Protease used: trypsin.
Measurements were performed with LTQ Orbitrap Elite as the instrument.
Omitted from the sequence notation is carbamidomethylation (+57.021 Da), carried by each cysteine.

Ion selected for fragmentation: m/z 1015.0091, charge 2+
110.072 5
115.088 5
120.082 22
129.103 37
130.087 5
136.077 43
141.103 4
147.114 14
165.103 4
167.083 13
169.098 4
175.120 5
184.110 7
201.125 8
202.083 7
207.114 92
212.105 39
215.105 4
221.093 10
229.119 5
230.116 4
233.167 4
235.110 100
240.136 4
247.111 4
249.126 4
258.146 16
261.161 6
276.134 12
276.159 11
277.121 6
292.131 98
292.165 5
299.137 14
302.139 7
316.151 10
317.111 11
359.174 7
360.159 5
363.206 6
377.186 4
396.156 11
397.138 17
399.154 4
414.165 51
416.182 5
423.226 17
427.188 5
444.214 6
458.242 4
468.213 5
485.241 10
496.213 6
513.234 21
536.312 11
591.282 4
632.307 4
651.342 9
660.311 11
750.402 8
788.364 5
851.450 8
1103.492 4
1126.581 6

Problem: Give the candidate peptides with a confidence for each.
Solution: AYGVPNSDVFQTVDLFEK - 0.99

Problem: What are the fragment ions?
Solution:
147.114	y1 +K
276.159	y2 +E
423.226	y3 +F
536.312	y4 +L
651.342	y5 +D
750.402	y6 +V
851.450	y7 +T
1126.581	y9 +FQ
235.110	b2 +AY
292.131	b3 +G
129.103	y1-H2O
130.087	y1-NH3
258.146	y2-H2O
207.114	a2
184.110	PN-CO internal
201.125	TV internal
202.083	NS internal
212.105	PN internal
215.105	DV internal
221.093	YG internal
229.119	DL internal
230.116	QT internal
233.167	LF-CO internal
249.126	FE-CO internal
261.161	LF internal
276.134	FQ internal
277.121	FE internal
299.137	PNS internal
302.139	SDV internal
316.151	TVD internal
317.111	NSD internal
359.174	FQT-H2O internal
377.186	FQT internal
414.165	PNSD internal
416.182	NSDV internal
444.214	QTVD internal
513.234	PNSDV internal
120.082	imm. F
136.077	imm. Y